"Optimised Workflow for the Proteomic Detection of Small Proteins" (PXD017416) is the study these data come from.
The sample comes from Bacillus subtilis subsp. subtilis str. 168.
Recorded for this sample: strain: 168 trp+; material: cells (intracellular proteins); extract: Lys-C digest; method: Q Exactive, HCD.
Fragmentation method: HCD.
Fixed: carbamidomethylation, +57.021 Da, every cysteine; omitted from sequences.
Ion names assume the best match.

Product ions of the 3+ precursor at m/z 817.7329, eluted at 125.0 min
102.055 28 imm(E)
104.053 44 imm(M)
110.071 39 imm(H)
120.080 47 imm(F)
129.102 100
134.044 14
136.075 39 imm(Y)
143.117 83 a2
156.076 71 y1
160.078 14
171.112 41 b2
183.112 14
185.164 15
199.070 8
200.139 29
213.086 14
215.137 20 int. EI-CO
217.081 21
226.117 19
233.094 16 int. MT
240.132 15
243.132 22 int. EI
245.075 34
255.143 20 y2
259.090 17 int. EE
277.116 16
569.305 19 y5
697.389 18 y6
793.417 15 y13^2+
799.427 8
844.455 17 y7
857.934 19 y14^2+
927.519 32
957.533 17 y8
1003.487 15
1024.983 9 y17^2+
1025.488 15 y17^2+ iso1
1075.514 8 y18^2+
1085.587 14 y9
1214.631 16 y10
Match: GIMTGNYEEEIEQLFKGEKVH [almost certain, 99%]
Mods: none | Elemental formula: C108H167N27O36S | Mass error: -0.8 ppm | Explained intensity: 64% | Bond coverage: 13 of 20 | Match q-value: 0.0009 | Protein match: Methylthioribose-1-phosphate isomerase (mtnA, O31662) | Protein positions: 333-353 | Protein's organism: Bacillus subtilis | Neutral mass: 2450.177 Da